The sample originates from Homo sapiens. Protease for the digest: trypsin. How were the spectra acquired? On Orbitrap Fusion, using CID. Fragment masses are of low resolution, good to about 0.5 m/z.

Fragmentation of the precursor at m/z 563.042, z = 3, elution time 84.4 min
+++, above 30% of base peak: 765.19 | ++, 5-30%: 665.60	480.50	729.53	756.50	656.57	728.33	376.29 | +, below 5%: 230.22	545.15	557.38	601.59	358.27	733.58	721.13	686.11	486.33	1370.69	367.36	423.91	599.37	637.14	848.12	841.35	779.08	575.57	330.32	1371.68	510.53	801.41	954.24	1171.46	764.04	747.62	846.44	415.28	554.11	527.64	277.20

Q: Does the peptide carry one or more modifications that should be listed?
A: Yes, list a TMT 6/10/11-plex tag on the N-terminus, a TMT 6/10/11-plex tag on K8 and a TMT 6/10/11-plex tag on K9.

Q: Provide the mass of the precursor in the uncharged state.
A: The m/z less the proton mass (1.00728), all multiplied by 3, is 1686.104 Da.

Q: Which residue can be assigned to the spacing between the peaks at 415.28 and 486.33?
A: The gap equals 71.05 and corresponds to alanine (A), which has a residue mass of 71.04.

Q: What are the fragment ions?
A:
  665.60 y8(2+)
  480.50 y4(2+)
  728.33 b5
  376.29 y1
  545.15 y5(2+)
  557.38 parent-18(3+)
  601.59 y6(2+)
  733.58 y2
  486.33 b3
  367.36 y2(2+)
  423.91 y3(2+)
  599.37 b4
  415.28 b2

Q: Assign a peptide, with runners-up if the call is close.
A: [+229.1629]-QGALELIK[+229.1629]K[+229.1629]
Match confidence: firm

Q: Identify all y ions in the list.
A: y1, y2, y3, y4, y5, y6 and y8.